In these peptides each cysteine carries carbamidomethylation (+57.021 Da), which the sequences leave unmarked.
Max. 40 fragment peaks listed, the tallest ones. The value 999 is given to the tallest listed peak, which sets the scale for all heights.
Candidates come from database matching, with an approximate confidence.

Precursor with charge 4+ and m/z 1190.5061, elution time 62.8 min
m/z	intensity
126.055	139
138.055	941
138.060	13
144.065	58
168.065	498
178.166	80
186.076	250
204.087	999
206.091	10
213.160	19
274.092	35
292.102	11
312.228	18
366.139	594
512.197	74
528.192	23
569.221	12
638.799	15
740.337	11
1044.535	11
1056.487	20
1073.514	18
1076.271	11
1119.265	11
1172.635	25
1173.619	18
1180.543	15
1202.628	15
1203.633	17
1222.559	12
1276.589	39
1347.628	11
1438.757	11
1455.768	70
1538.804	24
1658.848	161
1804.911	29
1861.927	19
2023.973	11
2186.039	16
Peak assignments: {"HexNAc oxonium": 204.087, "HexNAc fragment oxonium": 138.055, "HexHexNAc oxonium": 366.139, "HexNAc-2H2O oxonium": 168.065, "HexNAc-H2O oxonium": 186.076, "Y1": 1658.848, "HexHexNAcFuc oxonium": 512.197, "Y0": 1455.768, "HexNAc fragment oxonium": 144.065, "NeuAc-H2O oxonium": 274.092, "Y1+Fuc": 1804.911, "Hex2HexNAc oxonium": 528.192, "y10-NH3": 1056.487, "b2": 213.160, "Y2": 1861.927, "y10": 1073.514, "b3": 312.228, "Y4": 2186.039, "Y3": 2023.973, "NeuAc oxonium": 292.102}
Call: VLVAPPSEEANTTK carrying about 3301 Da of N-glycan of unsettled composition, taking the precursor as the M+2 isotope peak
Chance of being right: 90%
Precursor neutral mass: 4757.995 Da

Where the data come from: Sample conditions: organism: Mus musculus; material: brain; treatment: untreated; extract: C18 desalting, MAX then HILIC glycopeptide enrichment. The digesting enzyme was trypsin. Spectra were recorded on Orbitrap Fusion Lumos using HCD fragmentation.